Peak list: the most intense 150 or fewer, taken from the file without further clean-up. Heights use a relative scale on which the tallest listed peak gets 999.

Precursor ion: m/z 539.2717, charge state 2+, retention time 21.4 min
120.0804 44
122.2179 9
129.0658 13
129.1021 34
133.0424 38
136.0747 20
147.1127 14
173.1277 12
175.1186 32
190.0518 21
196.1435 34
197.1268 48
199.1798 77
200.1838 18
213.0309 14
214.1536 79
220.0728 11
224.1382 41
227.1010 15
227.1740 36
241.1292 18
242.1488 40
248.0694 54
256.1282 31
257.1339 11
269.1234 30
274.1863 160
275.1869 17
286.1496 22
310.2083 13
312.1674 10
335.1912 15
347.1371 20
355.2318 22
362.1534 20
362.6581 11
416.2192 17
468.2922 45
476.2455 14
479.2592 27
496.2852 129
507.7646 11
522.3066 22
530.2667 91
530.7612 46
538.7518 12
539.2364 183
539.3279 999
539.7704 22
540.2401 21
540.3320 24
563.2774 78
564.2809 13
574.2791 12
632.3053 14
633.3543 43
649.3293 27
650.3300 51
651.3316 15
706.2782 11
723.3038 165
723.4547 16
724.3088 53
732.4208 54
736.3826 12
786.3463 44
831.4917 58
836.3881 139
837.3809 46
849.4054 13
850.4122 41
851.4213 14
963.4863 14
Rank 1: QLIC(cam)SSDVR
Match confidence: 0.99
Other candidates: -
Modified residues: carbamidomethylation on C4; Explained intensity: 35%; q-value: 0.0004; Species: Caenorhabditis elegans; Measured neutral mass: 1076.529 Da
Labelled peaks: 175.1186 y(1) +R, 274.1863 y(2) +V, 476.2455 y(4) +SD, 563.2774 y(5) +S, 723.3038 y(6) +C(cam), 362.1534 y(6)++, 836.3881 y(7) +I, 242.1488 b(2) +QL, 355.2318 b(3) +I, 706.2782 y(6)-NH3, 224.1382 b(2)-H2O, 786.3463 b(7)-H2O, 214.1536 a(2), 530.2667 precursor-H2O++, 530.7612 precursor-NH3++, 199.1798 LI-CO internal, 220.0728 C(cam)S-CO internal, 227.1740 LI internal, 248.0694 C(cam)S internal, 133.0424 imm(C(cam)), 200.1838 LI-CO internal M+1, 275.1869 y(2) M+1, 362.6581 y(6)++ M+1, 564.2809 y(5) M+1, 724.3088 y(6) M+1

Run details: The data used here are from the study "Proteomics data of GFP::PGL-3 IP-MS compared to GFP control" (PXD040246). The analysed material came from Caenorhabditis elegans. The sample: material: embryos; treatment: heat stress (26 °C); extract: GFP-Trap immunoprecipitation. Cleavage enzyme: trypsin. Fragmentation: HCD; instrument: Orbitrap Exploris 480.